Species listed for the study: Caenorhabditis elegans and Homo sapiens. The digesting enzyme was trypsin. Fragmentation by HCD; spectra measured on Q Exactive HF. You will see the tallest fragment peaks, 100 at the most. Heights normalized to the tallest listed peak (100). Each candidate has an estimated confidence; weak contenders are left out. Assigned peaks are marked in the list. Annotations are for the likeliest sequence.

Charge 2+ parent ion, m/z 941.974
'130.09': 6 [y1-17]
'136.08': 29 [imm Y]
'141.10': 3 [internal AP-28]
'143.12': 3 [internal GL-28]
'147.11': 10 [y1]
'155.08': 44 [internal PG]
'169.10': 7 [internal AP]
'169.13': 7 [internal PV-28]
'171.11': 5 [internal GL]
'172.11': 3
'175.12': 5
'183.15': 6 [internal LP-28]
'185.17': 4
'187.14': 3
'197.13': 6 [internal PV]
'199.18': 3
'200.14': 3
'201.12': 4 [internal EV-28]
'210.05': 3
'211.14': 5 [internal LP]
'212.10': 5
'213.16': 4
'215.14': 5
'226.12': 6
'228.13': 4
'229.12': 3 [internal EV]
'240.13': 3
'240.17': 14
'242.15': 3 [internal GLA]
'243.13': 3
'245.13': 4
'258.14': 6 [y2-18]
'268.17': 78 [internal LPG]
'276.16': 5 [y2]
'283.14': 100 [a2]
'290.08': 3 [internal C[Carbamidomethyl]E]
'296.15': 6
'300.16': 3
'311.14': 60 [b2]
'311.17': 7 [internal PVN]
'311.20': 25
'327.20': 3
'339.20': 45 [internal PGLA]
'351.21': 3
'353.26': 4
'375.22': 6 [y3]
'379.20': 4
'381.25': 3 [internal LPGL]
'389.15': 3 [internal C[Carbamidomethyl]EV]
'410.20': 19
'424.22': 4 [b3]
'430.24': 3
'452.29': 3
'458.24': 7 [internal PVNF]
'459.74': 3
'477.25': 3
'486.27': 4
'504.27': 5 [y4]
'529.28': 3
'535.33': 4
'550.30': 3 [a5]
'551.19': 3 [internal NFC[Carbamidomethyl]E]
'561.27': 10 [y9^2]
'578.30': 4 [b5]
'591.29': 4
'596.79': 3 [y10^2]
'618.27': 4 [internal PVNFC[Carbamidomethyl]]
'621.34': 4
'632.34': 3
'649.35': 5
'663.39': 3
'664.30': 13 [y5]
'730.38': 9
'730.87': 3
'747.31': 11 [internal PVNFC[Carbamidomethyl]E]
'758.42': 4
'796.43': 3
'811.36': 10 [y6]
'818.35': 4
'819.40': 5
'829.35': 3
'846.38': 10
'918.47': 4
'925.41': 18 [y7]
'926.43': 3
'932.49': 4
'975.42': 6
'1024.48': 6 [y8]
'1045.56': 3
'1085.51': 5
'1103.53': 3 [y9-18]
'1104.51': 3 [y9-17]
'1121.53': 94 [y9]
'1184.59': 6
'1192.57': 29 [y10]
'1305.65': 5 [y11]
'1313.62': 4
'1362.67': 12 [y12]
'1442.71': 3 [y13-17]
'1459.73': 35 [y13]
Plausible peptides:
  FYLPGLAPVNFC[Carbamidomethyl]EVEK	99%
Molecular formula: C89H131N19O24S
Monoisotopic mass: 1881.9335 Da
Cleavages seen: 14 of 15
Protein match: Transmembrane 9 superfamily member (tag-123, O17388)
Residues: 23-38
Cleavage: one end was not made by the enzyme